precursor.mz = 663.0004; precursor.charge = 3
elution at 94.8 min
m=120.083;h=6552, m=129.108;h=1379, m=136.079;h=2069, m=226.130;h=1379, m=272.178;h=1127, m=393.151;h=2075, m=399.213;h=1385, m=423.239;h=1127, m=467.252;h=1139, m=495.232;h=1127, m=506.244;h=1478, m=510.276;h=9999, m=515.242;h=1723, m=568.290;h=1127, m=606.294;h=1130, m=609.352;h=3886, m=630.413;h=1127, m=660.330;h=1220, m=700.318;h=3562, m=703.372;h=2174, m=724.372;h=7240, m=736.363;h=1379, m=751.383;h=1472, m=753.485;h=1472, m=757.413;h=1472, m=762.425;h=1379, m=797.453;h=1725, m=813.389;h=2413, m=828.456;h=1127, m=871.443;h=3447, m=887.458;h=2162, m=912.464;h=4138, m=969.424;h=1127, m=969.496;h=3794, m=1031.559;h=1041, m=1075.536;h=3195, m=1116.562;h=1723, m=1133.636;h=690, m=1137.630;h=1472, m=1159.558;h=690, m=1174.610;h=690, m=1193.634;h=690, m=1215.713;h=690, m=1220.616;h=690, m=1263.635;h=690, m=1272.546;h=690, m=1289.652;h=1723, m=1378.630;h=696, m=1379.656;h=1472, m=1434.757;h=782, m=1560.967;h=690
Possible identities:
1. NDYVHALVGFFDVSFTR (99%)
Modifications: none | Formula: C93H131N23O26 | Monoisotopic mass: 1985.9636 Da | Share of listed intensity explained: 58% | Cleavages seen: 10 of 16 | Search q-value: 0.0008 | Taxon: Chlamydomonas reinhardtii | Neutral mass: 1985.979 Da
Annotated peaks:
120.083 → immonium F
136.079 → immonium Y
393.151 → b3
423.239 → y3
510.276 → y4
609.352 → y5
700.318 → b6
724.372 → y6
813.389 → b7
871.443 → y7
912.464 → b8
969.496 → b9
1075.536 → y9
1116.562 → b10
1174.610 → y10
1263.635 → b11
1378.630 → b12

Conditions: The sample derives from Chlamydomonas reinhardtii. Sample conditions: strain: CC-2895 6145c mt-; genotype: wild type; material: cells; medium: Tris-acetate-phosphate (TAP); time: mid-log phase; treatment: N-propargylmaleimide labelling. The digest was prepared with trypsin. Note that the instrument was TripleTOF 5600.